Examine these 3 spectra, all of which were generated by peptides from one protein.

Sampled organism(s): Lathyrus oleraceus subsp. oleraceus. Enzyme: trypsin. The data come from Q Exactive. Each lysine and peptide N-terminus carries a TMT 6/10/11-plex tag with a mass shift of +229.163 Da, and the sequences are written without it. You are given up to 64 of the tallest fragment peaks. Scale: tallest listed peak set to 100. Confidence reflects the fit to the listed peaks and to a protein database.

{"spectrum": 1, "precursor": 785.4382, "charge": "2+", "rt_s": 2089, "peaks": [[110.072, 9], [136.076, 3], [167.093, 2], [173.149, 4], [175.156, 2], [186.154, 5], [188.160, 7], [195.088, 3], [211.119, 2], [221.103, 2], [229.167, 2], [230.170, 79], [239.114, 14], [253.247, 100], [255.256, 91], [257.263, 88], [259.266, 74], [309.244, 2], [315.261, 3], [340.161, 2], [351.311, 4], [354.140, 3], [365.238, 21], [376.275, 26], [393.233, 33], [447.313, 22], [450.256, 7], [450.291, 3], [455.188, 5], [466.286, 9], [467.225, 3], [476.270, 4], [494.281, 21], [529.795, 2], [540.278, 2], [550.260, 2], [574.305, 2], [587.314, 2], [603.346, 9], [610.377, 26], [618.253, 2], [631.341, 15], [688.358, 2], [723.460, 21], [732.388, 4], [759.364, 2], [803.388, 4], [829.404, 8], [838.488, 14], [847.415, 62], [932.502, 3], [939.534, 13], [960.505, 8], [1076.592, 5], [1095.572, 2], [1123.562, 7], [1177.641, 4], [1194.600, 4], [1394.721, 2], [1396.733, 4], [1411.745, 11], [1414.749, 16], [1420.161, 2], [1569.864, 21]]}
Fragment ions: immonium H = 110.072, immonium Y = 136.076, tag ion = 230.170, internal THT = 340.161, internal HTD = 354.140, a1 = 365.238, y1 = 376.275, b1 = 393.233, y2 = 447.313, internal THTD = 455.188, a2 = 466.286, internal HTDI = 467.225, b2-H2O = 476.270, b2 = 494.281, y7-H2O++ = 529.795, a3 = 603.346, y3 = 610.377, b3 = 631.341, y4 = 723.460, b4 = 732.388, b5-H2O = 829.404, y5 = 838.488, b5 = 847.415, a6 = 932.502, y6 = 939.534, b6 = 960.505, y7 = 1076.592, a7 = 1095.572, b7 = 1123.562, y8 = 1177.641, b8 = 1194.600, parent = 1569.864
Sequence: YTHTDIYAK, very strong

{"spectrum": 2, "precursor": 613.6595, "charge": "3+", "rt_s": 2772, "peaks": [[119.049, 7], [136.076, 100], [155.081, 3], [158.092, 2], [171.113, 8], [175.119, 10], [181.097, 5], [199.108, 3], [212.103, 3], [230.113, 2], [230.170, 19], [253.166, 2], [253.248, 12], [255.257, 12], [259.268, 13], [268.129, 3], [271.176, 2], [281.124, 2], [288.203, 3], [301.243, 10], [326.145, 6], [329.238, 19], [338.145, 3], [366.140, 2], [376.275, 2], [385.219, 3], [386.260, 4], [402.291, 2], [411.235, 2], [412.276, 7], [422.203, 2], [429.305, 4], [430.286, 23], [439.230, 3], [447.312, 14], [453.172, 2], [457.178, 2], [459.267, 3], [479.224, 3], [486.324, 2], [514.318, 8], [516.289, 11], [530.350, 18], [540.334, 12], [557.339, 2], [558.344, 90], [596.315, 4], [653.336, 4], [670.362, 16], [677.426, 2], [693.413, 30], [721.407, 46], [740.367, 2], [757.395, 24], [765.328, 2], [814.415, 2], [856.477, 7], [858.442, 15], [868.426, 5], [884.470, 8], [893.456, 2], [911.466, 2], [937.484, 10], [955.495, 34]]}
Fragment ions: immonium Y = 136.076, internal GP = 155.081, y1-NH3 = 158.092, internal PT-CO = 171.113, y1 = 175.119, internal PT-H2O = 181.097, internal PT = 199.108, internal GPG = 212.103, internal TQ = 230.113, tag ion = 230.170, y2-NH3 = 271.176, y2 = 288.203, a1 = 301.243, internal PGGN = 326.145, b1 = 329.238, y3-NH3 = 385.219, a2 = 402.291, b2-H2O = 412.276, b2 = 430.286, internal PGGNL = 439.230, y4 = 459.267, y5 = 516.289, a3 = 530.350, b3-H2O = 540.334, b3 = 558.344, y6-NH3 = 596.315, y7-NH3 = 653.336, y7 = 670.362, a4 = 693.413, b4 = 721.407, y8-NH3 = 740.367, y8 = 757.395, a5 = 856.477, y9 = 858.442, b5 = 884.470, y10-H2O = 937.484, y10 = 955.495
Sequence: VTQYYPTSGPGGNLR, very strong

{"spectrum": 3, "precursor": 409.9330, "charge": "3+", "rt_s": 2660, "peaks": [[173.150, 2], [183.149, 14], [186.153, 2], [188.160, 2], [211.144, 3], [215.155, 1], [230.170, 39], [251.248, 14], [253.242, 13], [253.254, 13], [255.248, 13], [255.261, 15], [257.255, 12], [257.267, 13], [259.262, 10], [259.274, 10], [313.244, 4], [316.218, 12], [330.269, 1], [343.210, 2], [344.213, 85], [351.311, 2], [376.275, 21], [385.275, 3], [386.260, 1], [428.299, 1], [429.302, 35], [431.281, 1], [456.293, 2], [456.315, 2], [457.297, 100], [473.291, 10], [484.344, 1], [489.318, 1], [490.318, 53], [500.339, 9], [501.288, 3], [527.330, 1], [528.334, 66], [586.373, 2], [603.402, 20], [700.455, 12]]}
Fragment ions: internal PL-CO = 183.149, internal PL = 211.144, tag ion = 230.170, a1 = 316.218, b1 = 344.213, y1 = 376.275, a2 = 429.302, b2 = 457.297, y2-NH3 = 473.291, y2 = 490.318, a3 = 500.339, b3 = 528.334, y3-NH3 = 586.373, y3 = 603.402, y4 = 700.455
Sequence: NLAPLNK, very strong

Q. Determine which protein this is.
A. Uncharacterized GPI-anchored protein At5g19230-like domain-containing protein (KIW84_030485, A0A9D4XPV0, Pisum sativum).

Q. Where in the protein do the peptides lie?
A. NLAPLNK (45-51), VTQYYPTSGPGGNLR (74-88), YTHTDIYAK (128-136).

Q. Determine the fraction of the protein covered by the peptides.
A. covered=31; length=195 residues; coverage=16%